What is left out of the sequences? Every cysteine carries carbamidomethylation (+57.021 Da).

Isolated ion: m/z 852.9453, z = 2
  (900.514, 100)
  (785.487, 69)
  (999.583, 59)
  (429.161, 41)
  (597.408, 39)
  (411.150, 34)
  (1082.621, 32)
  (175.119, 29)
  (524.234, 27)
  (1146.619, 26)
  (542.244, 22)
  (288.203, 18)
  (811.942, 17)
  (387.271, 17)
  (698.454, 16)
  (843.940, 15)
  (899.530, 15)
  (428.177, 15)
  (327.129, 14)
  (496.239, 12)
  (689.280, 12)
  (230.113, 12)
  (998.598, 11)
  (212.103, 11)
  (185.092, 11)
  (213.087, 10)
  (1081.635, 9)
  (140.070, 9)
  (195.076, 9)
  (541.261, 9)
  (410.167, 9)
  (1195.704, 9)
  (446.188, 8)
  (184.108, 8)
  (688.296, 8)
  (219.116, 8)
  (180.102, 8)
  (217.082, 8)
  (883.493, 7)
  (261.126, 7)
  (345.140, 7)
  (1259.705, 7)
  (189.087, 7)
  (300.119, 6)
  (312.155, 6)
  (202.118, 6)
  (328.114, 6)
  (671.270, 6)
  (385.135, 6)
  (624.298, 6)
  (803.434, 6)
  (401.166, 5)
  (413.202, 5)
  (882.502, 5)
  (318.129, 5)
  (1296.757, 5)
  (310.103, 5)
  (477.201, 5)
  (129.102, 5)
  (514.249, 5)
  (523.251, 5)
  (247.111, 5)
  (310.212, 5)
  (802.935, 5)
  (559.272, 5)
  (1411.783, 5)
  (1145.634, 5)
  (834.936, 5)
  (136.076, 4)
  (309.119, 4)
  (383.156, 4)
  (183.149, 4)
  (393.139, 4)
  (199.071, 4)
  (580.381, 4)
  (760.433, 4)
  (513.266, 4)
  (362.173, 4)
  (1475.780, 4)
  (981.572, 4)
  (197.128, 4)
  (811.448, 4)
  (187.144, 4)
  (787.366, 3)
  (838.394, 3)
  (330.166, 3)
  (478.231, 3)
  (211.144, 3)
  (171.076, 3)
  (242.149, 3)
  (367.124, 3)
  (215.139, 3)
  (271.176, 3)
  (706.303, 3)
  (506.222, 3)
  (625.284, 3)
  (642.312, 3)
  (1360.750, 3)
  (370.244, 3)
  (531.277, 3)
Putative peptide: QTDTLM(ox)VN(deam)STPIVIR [99%]
Calculated monoisotopic mass: 1703.8764 Da | Mass error: -0.2 ppm | Share of listed intensity explained: 73% | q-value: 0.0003 | From protein: Exported protein (VSAL_I2192, B6EIK7) | Position in protein: 91-105 | Organism: Aliivibrio salmonicida | Observed mass: 1703.876 Da
What each peak is: 900.51: y8, 785.49: y7, 999.58: y9, 429.16: b4-NH3, 597.41: y5, 1082.62: y10-CH4SO, 175.12: y1, 1146.62: y10, 542.24: b5-NH3, 288.20: y2, 387.27: y3, 698.45: y6, 843.94: p-H2O(2+), 428.18: b4-H2O, 327.13: b3-H2O, 689.28: b6-NH3, 230.11: b2, 212.10: b2-H2O, 213.09: b2-NH3, 541.26: b5-H2O, 1195.70: y11-CH4SO, 446.19: b4, 688.30: b6-H2O, 219.12: int(M(ox)V-CO), 217.08: int(TD), 883.49: y8-NH3, 261.13: int(LM(ox)), 345.14: b3, 1259.71: y11, 189.09: int(ST), 300.12: int(TDT-H2O), 312.16: int(DTL-H2O), 202.12: a2, 328.11: b3-NH3, 401.17: int(N(deam)STP), 882.50: y8-H2O, 318.13: int(TDT), 1296.76: y12-CH4SO, 477.20: int(DTLM(ox)), 247.11: int(M(ox)V), 310.21: int(PIV), 559.27: b5, 1411.78: y13-CH4SO, 183.15: int(PI-CO), 199.07: int(TD-H2O), 580.38: y5-NH3, 362.17: int(TLM(ox)), 1475.78: y13, 981.57: y9-H2O, 197.13: int(TL-H2O), 187.14: int(TL-CO), 787.37: b7-H2O, 330.17: int(DTL), 211.14: int(PI), 171.08: int(ST-H2O), 215.14: int(TL), 271.18: y2-NH3, 706.30: b6, 642.31: b6-CH4SO, 1360.75: y12, 370.24: y3-NH3, 531.28: a5

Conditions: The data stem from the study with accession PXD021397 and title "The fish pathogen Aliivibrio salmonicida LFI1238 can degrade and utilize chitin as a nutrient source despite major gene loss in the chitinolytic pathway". The sample comes from Aliivibrio salmonicida LFI1238. The study tests whether the fish pathogen Aliivibrio salmonicida LFI1238 can degrade and use chitin despite gene decay in its chitinolytic pathway. Proteomics was done on cultures grown on beta-chitin as the sole carbon source, split into supernatant, cell pellet and substrate-bound fractions, to detect the chitinase and lytic polysaccharide monooxygenases. Recorded for this sample: strain: LFI1238; medium: minimal medium with 1% beta-chitin as sole carbon source; time: mid-exponential phase. Digestion was done with trypsin. MS instrument: Q Exactive | fragmentation: HCD.